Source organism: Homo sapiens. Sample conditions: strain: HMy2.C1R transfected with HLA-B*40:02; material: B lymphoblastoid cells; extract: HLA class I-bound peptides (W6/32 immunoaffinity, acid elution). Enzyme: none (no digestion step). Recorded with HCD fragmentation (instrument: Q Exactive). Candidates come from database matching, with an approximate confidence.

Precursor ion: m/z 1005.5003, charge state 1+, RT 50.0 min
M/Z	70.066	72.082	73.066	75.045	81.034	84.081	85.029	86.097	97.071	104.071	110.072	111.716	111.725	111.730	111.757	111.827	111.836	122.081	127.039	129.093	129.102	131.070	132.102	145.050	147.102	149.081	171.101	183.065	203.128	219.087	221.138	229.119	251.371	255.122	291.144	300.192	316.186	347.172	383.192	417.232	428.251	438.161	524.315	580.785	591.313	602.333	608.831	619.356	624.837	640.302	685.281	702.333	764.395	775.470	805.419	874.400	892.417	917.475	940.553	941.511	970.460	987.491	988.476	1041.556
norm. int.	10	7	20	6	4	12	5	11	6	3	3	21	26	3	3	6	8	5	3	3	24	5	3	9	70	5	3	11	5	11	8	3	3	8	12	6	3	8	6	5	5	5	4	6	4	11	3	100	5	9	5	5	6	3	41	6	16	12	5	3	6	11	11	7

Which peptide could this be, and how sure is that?
AEGEPRYAL
ID confidence: 98%

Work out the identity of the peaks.
70.07	imm. P
86.10	imm. L/I
132.10	y1
602.33	y5-NH3
619.36	y5
640.30	b6
805.42	y7
874.40	b8
987.49	prec-H2O
988.48	prec-NH3

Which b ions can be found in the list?
b6 and b8.

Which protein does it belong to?
MYG1 exonuclease (MYG1, Q9HB07), residues 183 to 191.

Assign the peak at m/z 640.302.
m/z 640.302, ion b6, the first 6 residues (AEGEPR), charge 1+.

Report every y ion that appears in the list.
y1, y5 and y7.